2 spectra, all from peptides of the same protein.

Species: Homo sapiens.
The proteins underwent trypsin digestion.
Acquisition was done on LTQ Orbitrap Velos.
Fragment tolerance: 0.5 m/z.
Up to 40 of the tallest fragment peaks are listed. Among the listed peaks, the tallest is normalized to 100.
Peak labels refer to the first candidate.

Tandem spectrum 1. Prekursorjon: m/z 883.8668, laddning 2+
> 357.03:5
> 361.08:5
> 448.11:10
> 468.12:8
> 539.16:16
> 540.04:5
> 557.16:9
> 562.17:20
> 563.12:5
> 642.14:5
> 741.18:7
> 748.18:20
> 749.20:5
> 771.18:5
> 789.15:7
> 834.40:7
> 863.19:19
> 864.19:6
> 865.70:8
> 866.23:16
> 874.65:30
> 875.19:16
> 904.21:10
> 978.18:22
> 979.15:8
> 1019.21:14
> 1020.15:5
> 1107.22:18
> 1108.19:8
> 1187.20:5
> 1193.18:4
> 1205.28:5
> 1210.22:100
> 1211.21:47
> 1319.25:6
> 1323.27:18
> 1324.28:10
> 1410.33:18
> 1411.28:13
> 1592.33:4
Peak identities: 1210.22 -> y10 | 1211.21 -> y10 13C | 874.65 -> precursor-H2O 2+ | 978.18 -> y8 | 562.17 -> y5 | 748.18 -> y6 | 863.19 -> y7 | 1107.22 -> y9 | 1410.33 -> y12 | 1323.27 -> y11 | 539.16 -> b6-H2O | 1019.21 -> b10 | 1411.28 -> y12 13C | 448.11 -> y4 | 904.21 -> b9 | 1324.28 -> y11 13C | 557.16 -> b6 | 1108.19 -> y9 13C | 979.15 -> y8 13C | 834.40 -> y15 2+ | 741.18 -> y13 2+ | 789.15 -> b8 | 1319.25 -> b12 | 864.19 -> y7 13C | 771.18 -> b8-H2O | 540.04 -> b6-H2O 13C | 749.20 -> y6 13C | 642.14 -> b7-H2O | 1187.20 -> b11-H2O | 563.12 -> y5 13C | 361.08 -> y3 | 357.03 -> b4 | 1020.15 -> b10 13C | 1205.28 -> b11 | 1193.18 -> y10-NH3
Top candidate: VGEASICEDDWNSGER (firm, 99%)

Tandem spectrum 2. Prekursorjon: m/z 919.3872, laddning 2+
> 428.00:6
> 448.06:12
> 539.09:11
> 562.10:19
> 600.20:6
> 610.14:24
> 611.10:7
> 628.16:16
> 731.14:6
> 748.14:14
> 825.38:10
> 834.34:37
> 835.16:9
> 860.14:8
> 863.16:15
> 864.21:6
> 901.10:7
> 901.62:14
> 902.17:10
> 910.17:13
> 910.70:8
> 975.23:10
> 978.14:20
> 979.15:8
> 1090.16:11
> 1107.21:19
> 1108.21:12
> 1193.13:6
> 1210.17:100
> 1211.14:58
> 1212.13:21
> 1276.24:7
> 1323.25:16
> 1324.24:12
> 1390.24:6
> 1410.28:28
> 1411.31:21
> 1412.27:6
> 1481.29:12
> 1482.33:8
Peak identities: 1210.17 -> y10 | 1211.14 -> y10 13C | 834.34 -> y15 2+ | 1410.28 -> y12 | 610.14 -> b7-H2O | 1411.31 -> y12 13C | 978.14 -> y8 | 562.10 -> y5 | 1107.21 -> y9 | 1323.25 -> y11 | 628.16 -> b7 | 863.16 -> y7 | 748.14 -> y6 | 910.17 -> precursor-H2O 2+ | 1108.21 -> y9 13C | 1481.29 -> y13 | 1324.24 -> y11 13C | 448.06 -> y4 | 1090.16 -> b11 | 975.23 -> b10 | 825.38 -> y15-H2O 2+ | 979.15 -> y8 13C | 860.14 -> b9 | 1482.33 -> y13 13C | 611.10 -> b7-H2O 13C | 1276.24 -> b12 | 600.20 -> a7 | 1193.13 -> y10-NH3 | 428.00 -> b5 | 1390.24 -> b13 | 864.21 -> y7 13C
Top candidate: AVGEASICEDDWNSGER (firm, 99%)

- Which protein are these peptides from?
  Immunoglobulin heavy constant mu (IGHM, P01871).

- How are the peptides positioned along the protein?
  AVGEASICEDDWNSGER (284-300), VGEASICEDDWNSGER (285-300).

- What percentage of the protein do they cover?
  Sequence coverage is 4% (17 of 474 residues).